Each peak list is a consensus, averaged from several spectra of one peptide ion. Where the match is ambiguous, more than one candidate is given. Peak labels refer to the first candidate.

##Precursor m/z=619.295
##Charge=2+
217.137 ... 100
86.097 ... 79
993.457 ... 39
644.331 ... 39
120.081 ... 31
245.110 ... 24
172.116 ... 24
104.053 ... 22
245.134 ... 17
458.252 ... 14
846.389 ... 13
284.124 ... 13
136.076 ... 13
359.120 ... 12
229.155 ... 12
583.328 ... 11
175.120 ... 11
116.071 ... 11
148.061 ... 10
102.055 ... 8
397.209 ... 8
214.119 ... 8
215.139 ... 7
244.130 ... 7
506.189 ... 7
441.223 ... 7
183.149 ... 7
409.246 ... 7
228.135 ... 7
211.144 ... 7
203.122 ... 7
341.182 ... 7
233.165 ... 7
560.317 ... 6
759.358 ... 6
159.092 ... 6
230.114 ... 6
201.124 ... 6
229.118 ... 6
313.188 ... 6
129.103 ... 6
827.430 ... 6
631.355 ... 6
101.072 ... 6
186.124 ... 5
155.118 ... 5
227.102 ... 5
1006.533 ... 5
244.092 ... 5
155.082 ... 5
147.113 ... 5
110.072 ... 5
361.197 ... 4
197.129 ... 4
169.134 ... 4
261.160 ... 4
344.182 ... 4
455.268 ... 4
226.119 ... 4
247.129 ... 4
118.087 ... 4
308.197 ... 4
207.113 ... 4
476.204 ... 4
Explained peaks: 86.097 -> L/I immonium | 104.053 -> M immonium | 120.081 -> F immonium | 159.092 -> W immonium | 175.120 -> y1 | 217.137 -> a2 | 233.165 -> IF-CO internal | 245.134 -> b2 | 261.160 -> IF internal | 361.197 -> y2 | 441.223 -> y3-NH3 | 458.252 -> y3 | 644.331 -> y4 | 759.358 -> y5 | 846.389 -> y6 | 993.457 -> y7
Top candidate: MIFSDWPWR [near certain, 99%]
Modified residues: none
Formula: C60H80N14O13S
Calculated mass: 1236.5750 Da
Explained intensity: 53%
Protein: 2-succinylbenzoate--CoA ligase (menE, P37353)
Protein positions: 1-9
Taxon: Escherichia coli

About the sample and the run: Origin (species): Escherichia coli. Frag. method: HCD.